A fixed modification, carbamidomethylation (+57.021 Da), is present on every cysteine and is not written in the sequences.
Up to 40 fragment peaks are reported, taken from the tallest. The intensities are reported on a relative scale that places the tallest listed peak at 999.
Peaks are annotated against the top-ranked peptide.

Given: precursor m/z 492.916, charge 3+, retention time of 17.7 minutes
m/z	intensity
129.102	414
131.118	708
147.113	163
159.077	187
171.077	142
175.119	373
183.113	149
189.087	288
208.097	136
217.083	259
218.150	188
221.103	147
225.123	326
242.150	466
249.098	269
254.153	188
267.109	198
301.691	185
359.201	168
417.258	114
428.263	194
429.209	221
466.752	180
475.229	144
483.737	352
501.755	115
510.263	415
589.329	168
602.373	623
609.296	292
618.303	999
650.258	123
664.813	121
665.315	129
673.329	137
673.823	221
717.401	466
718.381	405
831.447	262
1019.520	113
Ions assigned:
175.12  y1
417.26  y3
602.37  y5
301.69  y5^2+
717.40  y6
359.20  y6^2+
831.45  y7
466.75  y8^2+
1019.52  y9
510.26  y9^2+
618.30  y11^2+
242.15  b2
501.76  y9-NH3^2+
609.30  y11-H2O^2+
673.33  y12-H2O^2+
673.82  y12-NH3^2+
225.12  b2-NH3
171.08  int(ST-H2O)
189.09  int(ST)
217.08  int(SE)
428.26  int(GKNK)
What it could be:
#1 LQSESTNN(deam)GKNKR	secure
PTMs: deamidation on N8 | Elemental formula: C58H101N21O24 | Monoisotopic mass: 1475.7328 Da | Share of listed intensity explained: 59% | Species: Homo sapiens

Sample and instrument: The sample derives from Homo sapiens. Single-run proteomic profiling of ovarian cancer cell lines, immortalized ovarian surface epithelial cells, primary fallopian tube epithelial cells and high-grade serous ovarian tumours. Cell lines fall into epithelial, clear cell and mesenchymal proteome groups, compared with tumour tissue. Recorded for this sample: material: cell line; strain: PEO1. Proteolysis was carried out with trypsin. Fragmented using HCD.